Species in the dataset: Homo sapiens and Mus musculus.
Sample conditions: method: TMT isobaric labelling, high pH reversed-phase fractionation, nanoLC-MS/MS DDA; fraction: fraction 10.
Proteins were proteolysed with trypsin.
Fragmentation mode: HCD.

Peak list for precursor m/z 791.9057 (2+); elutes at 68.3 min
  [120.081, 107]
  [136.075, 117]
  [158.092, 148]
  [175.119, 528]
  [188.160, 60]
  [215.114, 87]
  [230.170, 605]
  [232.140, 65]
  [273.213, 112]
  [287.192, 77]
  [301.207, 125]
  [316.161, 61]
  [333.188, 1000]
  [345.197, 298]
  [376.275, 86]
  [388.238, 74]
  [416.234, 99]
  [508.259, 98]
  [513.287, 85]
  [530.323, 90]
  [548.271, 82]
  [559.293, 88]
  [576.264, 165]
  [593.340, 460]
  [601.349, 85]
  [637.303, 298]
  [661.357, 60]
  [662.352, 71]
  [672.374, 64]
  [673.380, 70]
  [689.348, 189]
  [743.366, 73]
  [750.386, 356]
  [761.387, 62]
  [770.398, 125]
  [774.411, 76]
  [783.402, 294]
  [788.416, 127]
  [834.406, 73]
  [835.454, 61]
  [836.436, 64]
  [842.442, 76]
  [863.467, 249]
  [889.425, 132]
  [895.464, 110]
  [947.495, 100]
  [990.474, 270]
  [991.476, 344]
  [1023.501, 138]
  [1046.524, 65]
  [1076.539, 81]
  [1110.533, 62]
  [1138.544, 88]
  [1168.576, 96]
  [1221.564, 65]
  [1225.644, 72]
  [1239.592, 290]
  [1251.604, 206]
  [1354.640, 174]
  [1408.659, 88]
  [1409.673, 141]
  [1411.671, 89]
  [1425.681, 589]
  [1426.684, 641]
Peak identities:
cleaved tag	230.170
y1	175.119
y5	593.340
b7	990.474
b4	689.348
b3	576.264
y1-NH3	158.092
b5	788.416
imm. F	120.081
b2	416.234
y2-NH3	215.114
a3	548.271
b1	287.192
a2	388.238
y2	232.140
a4	661.357
Candidate: (+229.16)-GEC(+57.02)IVSDFTIGR, secure
Monoisotopic mass: 1581.8024 Da
Bond coverage: 8 of 11
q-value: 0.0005
Neutral mass: 1581.797 Da
Order not fixed by the main ion series: S6-D7, F8-I10
Further peaks fit a co-eluting peptide: (+229.16)-DYELLC(+57.02)LDGTR (2+, m/z 792.40): y3 333.188, b2 508.259, b3 637.303, b4 750.386, b5 863.467, y8 947.495, b6 1023.501, y9 1076.539, b8 1251.604, b10 1409.673